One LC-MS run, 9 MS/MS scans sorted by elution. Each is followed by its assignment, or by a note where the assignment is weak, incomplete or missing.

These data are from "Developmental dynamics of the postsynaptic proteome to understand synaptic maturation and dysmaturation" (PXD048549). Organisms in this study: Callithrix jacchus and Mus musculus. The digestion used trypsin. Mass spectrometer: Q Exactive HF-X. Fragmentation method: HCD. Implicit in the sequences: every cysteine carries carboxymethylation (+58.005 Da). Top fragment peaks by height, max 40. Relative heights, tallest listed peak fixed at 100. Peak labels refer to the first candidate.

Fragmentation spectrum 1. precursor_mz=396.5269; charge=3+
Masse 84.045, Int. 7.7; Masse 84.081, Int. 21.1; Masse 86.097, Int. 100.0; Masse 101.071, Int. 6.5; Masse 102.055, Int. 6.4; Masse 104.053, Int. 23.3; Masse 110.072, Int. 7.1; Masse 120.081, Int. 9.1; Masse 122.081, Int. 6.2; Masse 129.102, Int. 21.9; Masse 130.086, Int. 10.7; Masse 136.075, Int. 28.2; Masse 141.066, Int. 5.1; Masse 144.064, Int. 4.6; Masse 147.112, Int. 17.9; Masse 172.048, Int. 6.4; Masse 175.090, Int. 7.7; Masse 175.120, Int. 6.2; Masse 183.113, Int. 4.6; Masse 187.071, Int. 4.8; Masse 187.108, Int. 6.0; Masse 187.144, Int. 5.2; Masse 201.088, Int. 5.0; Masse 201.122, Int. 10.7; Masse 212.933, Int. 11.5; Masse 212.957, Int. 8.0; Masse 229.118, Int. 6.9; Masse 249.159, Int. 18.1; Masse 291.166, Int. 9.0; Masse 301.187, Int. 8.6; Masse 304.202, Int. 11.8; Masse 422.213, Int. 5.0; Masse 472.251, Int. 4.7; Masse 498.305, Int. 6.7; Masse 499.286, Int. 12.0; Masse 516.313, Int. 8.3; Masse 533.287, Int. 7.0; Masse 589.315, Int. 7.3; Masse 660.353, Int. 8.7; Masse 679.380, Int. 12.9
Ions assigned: 147.112 [y1], 129.102 [y1-H2O], 130.086 [y1-NH3], 101.071 [a1], 84.045 [immonium E-H2O], 84.081 [immonium K-NH3], 102.055 [immonium E]
Sequence: QQQQAAEQEK, 60% / NSETGGAAPTPGK as its M+1 isotope, 5% / something unlisted, 35%

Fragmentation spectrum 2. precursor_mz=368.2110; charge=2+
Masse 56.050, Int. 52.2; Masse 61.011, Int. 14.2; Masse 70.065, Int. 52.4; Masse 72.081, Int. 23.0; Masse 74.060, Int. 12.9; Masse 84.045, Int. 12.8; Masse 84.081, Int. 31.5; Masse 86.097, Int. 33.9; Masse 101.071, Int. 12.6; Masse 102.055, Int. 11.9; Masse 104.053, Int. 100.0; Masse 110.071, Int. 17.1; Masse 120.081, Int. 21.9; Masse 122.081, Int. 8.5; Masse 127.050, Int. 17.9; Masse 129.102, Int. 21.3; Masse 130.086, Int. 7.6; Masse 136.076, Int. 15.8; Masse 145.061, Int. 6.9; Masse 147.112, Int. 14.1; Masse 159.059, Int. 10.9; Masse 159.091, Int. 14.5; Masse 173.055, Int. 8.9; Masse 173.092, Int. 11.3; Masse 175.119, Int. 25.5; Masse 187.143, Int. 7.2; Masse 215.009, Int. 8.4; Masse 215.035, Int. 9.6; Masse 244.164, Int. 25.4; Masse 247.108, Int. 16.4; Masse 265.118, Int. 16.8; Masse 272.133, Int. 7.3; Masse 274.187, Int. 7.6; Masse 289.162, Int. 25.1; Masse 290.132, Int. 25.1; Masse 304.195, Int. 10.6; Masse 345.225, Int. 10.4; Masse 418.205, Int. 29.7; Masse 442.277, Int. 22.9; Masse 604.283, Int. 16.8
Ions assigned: none made
Sequence: unknown

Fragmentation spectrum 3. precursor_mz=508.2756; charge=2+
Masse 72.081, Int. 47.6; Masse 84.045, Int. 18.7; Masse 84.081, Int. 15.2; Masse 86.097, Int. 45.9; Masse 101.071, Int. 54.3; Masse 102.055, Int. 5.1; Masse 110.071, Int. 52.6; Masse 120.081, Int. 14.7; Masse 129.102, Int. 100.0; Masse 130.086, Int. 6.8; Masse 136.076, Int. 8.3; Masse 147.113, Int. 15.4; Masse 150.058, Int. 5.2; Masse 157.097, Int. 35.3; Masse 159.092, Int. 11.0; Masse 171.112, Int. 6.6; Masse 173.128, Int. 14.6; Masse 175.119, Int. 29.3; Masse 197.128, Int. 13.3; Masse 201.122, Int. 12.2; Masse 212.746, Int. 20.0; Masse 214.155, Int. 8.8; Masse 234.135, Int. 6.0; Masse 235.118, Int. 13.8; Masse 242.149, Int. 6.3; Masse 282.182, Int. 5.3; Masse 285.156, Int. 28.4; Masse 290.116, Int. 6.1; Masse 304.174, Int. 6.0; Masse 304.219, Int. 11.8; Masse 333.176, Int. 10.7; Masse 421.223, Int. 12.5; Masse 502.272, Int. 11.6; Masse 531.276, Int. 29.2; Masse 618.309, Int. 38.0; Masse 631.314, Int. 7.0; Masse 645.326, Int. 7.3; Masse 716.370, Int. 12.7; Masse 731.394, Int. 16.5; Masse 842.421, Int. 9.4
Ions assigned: 147.113 [y1], 531.276 [y5], 618.309 [y6], 731.394 [y7], 157.097 [b2], 285.156 [b3], 130.086 [y1-NH3], 842.421 [y8-NH3], 421.223 [y8-H2O(2+)], 129.102 [a2], 173.128 [internal LS-CO], 201.122 [internal LS], 214.155 [internal QL-CO], 242.149 [internal QL], 72.081 [immonium V], 84.045 [immonium E-H2O], 84.081 [immonium K-NH3], 86.097 [immonium L/I], 101.071 [immonium Q], 102.055 [immonium E]
Sequence: GVQLSAPSEK, 55% / GVLQSAPSEK, 20% / something unlisted, 25%

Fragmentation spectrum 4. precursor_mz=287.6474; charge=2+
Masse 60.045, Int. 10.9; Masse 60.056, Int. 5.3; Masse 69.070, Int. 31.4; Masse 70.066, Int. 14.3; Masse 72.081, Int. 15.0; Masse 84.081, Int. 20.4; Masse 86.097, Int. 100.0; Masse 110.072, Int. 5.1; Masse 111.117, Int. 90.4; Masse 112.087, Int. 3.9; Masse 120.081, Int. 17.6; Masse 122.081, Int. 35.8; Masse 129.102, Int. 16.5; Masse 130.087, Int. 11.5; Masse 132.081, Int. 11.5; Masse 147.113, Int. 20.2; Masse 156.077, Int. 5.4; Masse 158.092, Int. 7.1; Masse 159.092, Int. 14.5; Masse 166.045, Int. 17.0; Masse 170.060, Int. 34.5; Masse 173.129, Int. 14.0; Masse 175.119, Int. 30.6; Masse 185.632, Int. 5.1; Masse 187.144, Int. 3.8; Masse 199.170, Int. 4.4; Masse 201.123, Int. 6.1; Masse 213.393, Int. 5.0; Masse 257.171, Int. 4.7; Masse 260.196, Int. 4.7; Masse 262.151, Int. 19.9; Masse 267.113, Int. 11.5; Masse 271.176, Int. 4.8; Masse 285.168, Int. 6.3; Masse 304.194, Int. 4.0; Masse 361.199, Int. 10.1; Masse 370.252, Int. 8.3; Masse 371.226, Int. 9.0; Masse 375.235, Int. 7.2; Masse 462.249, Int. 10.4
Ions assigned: none made
Sequence: unidentified

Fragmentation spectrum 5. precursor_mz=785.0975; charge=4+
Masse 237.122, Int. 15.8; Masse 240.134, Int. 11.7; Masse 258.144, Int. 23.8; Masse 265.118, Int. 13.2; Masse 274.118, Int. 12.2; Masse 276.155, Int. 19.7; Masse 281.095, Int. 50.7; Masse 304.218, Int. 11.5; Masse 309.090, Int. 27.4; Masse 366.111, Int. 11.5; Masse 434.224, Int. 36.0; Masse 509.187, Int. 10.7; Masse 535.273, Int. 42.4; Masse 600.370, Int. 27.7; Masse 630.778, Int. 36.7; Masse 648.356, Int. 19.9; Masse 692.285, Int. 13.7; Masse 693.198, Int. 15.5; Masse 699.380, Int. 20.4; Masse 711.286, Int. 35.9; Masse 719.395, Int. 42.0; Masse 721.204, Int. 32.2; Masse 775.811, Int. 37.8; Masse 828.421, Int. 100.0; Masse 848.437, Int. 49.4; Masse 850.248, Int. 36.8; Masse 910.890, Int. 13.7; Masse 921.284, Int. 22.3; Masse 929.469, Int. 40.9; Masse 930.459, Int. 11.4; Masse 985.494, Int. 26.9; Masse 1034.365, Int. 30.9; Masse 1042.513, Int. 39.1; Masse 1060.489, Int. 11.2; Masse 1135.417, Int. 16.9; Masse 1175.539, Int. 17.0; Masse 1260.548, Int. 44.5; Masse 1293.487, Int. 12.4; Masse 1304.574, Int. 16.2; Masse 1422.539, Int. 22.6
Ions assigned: 434.224 [y4], 692.285 [y6], 910.890 [y17(2+)], 258.144 [b2], 240.134 [b2-H2O]
Sequence: KETEDAATNQQTPDSIDKGSAEEPCAESK, 60% / something unlisted, 40%

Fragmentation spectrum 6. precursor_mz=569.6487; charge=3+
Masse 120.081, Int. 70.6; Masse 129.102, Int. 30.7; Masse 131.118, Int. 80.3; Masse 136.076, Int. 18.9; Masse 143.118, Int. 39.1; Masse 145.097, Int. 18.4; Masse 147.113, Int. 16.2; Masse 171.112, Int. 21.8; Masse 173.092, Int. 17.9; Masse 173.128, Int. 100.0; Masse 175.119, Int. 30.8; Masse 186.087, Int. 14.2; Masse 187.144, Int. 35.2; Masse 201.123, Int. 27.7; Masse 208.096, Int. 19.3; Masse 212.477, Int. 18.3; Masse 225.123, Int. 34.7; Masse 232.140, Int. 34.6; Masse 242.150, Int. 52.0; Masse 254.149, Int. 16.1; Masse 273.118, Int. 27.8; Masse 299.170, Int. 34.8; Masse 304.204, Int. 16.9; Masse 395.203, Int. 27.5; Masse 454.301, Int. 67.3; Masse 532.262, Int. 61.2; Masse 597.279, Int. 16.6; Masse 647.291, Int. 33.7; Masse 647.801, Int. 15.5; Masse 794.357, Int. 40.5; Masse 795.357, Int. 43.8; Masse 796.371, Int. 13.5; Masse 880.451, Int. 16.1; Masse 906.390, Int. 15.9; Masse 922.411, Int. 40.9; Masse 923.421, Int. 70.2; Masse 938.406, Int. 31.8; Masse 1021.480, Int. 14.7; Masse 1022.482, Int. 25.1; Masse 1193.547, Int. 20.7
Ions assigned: 147.113 [y1], 454.301 [y4], 173.092 [b2], 129.102 [y1-H2O], 254.149 [b3-H2O], 145.097 [a2]
Sequence: ATVESHESSLVLPPIK, 60% / something unlisted, 40%
Likely interfering peptide: IQGLTGNVQFDHYGR (3+), giving 175.119 [y1], 232.140 [y2], 242.150 [b2], 299.170 [b3], 395.203 [y3], 532.262 [y4], 647.291 [y5], 794.357 [y6], 922.411 [y7], 1021.480 [y8]

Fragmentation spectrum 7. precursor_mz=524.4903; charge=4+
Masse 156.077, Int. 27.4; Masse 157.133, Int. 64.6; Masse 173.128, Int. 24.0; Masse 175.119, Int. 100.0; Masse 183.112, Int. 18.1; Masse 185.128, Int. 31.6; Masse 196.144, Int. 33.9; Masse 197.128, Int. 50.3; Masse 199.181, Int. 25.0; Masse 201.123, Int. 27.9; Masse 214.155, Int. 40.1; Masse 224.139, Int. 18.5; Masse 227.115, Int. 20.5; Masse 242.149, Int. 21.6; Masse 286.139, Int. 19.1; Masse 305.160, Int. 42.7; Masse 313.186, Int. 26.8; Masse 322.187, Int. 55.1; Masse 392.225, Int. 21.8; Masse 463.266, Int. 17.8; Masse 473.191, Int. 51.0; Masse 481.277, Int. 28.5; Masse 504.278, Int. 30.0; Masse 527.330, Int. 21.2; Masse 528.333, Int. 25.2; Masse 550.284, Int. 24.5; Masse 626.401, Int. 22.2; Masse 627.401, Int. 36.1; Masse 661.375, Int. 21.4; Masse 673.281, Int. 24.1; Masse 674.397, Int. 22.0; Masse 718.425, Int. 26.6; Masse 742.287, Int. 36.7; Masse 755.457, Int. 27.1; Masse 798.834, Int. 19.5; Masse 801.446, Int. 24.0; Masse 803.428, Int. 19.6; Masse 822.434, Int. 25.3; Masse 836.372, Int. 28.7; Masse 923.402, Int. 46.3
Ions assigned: 175.119 [y1], 473.191 [y3], 836.372 [y6], 923.402 [y7], 742.287 [y11(2+)], 798.834 [y12(2+)], 242.149 [b2], 224.139 [b2-H2O], 481.277 [b5-H2O], 214.155 [a2]
Sequence: QIVSALDFCHSYSICHR, 90%
Precursor mass error: +1.0 ppm | Bond coverage: 7 of 16 | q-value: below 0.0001

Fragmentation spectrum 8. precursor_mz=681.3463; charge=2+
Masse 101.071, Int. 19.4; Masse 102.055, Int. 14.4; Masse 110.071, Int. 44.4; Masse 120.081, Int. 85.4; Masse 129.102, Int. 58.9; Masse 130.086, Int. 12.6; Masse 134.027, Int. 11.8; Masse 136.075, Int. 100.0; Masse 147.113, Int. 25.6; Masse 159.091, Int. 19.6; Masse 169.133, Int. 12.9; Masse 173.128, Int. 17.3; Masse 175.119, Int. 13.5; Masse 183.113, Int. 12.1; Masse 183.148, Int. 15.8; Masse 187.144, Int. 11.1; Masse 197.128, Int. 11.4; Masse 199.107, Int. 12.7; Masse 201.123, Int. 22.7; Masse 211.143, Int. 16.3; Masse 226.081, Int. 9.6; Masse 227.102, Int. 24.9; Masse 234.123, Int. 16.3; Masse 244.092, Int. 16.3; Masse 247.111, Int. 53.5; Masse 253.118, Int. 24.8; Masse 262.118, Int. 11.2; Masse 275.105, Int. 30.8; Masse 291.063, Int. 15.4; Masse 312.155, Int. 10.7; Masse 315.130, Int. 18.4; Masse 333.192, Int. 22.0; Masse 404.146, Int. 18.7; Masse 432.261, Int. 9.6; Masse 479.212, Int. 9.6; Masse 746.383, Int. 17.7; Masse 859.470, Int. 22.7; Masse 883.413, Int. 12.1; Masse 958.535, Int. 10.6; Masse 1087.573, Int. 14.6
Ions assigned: 147.113 [y1], 333.192 [y2], 432.261 [y3], 746.383 [y6], 859.470 [y7], 958.535 [y8], 1087.573 [y9], 275.105 [b2], 404.146 [b3], 129.102 [y1-H2O], 130.086 [y1-NH3], 247.111 [a2], 315.130 [internal NEA], 102.055 [immonium E], 159.091 [immonium W]
Sequence: ICEVINEAVWK, 90%
Precursor mass error: +6.1 ppm | Bond coverage: 7 of 10 | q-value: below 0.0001

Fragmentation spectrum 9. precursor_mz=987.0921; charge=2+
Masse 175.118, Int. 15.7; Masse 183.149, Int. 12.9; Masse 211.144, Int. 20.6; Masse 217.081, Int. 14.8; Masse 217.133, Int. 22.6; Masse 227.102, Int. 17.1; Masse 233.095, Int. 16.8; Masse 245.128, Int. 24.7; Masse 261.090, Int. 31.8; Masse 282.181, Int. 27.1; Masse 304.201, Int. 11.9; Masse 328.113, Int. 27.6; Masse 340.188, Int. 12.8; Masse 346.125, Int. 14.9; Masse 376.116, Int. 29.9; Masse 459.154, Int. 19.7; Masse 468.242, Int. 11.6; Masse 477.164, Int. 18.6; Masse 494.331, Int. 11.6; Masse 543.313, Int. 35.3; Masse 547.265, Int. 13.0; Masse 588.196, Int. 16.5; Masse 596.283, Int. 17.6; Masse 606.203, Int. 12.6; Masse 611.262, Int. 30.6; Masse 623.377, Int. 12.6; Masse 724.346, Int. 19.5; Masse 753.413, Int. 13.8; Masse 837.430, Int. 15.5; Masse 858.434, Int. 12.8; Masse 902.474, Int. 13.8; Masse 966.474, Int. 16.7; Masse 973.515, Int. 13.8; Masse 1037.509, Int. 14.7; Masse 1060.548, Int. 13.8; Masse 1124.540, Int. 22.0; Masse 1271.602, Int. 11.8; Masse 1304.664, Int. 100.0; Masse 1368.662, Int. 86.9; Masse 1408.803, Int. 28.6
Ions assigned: 543.313 [y5], 1408.803 [y13], 494.331 [b5]
Sequence: LVAPLAPDTQVLVIPLADK, 60% / something unlisted, 40%
Likely interfering peptide: MEDTEPFSAELLSAM(+15.99)MR (2+), giving 175.118 [y1], 261.090 [b2], 376.116 [b3], 477.164 [b4], 606.203 [b5], 611.262 [y5], 724.346 [y6], 837.430 [y7], 966.474 [y8], 1037.509 [y9], 1124.540 [y10], 1368.662 [y12]